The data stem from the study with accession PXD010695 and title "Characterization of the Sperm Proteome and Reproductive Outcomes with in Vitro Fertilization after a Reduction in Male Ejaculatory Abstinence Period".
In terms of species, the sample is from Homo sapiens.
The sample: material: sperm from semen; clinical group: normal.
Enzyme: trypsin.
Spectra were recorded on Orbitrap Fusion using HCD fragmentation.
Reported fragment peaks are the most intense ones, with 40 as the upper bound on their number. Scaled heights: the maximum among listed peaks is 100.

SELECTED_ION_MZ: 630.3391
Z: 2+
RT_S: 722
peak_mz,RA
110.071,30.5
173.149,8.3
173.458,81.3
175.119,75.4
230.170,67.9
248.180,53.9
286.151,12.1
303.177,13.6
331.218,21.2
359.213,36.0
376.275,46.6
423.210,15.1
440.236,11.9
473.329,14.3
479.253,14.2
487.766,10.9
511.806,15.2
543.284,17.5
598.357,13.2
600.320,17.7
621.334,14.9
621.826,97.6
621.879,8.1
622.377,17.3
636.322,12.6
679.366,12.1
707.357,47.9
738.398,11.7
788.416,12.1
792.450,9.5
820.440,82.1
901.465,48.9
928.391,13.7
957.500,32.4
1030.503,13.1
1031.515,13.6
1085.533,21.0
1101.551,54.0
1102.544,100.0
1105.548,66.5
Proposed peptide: (tmt)-EYNALHQR, firm
Mods: a TMT 6/10/11-plex tag on the N-terminus; Theoretical neutral mass: 1258.6621 Da; Intensity explained: 54%; Bonds covered: 7 of 7; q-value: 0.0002; Order not fixed by the main ion series: none
Fragment assignments: [(621.826, "precursor-NH3²⁺"), (820.440, "b5"), (175.119, "y1"), (230.170, "cleaved tag"), (901.465, "y7"), (707.357, "b4"), (359.213, "b1"), (957.500, "b6"), (110.071, "imm(H)"), (331.218, "a1"), (543.284, "b7²⁺"), (423.210, "y3-NH3"), (621.334, "precursor-H2O²⁺"), (479.253, "b6²⁺"), (303.177, "y2"), (636.322, "b3"), (679.366, "a4"), (286.151, "y2-NH3"), (440.236, "y3"), (738.398, "y6"), (792.450, "a5")]